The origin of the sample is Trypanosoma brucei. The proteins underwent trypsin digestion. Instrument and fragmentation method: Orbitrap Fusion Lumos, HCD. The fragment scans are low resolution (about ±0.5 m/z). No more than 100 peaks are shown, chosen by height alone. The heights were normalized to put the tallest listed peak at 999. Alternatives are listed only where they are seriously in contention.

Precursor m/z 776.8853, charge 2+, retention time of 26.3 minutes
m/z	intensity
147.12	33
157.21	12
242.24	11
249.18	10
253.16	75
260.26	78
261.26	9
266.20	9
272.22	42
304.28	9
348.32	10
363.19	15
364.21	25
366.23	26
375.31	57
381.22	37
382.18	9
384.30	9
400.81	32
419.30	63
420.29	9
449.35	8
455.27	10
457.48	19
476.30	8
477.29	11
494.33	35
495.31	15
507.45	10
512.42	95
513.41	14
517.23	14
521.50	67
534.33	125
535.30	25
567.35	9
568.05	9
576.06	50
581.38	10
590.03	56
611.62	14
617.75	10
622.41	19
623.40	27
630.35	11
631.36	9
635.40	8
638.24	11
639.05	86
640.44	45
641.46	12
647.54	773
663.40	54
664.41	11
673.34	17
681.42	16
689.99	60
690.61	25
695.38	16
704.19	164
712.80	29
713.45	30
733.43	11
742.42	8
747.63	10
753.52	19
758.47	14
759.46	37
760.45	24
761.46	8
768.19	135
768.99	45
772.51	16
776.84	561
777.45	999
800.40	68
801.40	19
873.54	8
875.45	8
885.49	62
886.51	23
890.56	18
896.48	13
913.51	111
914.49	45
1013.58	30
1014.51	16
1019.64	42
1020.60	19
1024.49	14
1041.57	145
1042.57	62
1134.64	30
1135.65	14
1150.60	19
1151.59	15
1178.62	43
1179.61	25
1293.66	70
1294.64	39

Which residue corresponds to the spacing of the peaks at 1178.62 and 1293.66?
The spacing of 115.04 matches aspartate (D), whose residue mass is 115.03.

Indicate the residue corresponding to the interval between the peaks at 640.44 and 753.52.
The distance between the peaks is 113.08, which fits the residue mass of leucine or isoleucine (L/I), 113.08.

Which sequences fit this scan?
RFDDEHIQHDIK
Confidence: 0.90

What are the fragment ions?
647.54	b10 2+
704.19	b11 2+
1041.57	b8
768.19	parent-H2O 2+
534.33	b4
913.51	b7
512.42	y4
260.26	y2
1293.66	b10
800.40	b6
521.50	b8 2+
419.30	b3
1042.57	b8 iso1
885.49	a7
375.31	y3
663.40	b5
914.49	b7 iso1
640.44	y5
1178.62	b9
1019.64	y8
1294.64	b10 iso1
494.33	y4-H2O
147.12	y1
1134.64	y9
1013.58	a8
623.40	y5-NH3
1179.61	b9 iso1
535.30	b4 iso1
622.41	y5-H2O
753.52	y6
801.40	b6 iso1
1020.60	y8 iso1
1150.60	a9
890.56	y7
772.51	a6
513.41	y4 iso1
1135.65	y9 iso1
641.46	y5 iso1
664.41	b5 iso1
420.29	b3 iso1

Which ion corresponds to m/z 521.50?
At m/z 521.50: b8 2+, corresponding to the first 8 residues (RFDDEHIQ), charge 2+.

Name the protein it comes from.
Heat shock 70 kDa protein, mitochondrial, putative (Tb06.4F7.750, Q585X3), residues 100 to 111.

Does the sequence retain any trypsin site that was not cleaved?
1 (after R1).

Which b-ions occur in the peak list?
b3, b4, b5, b6, b7, b8, b9, b10 and b11.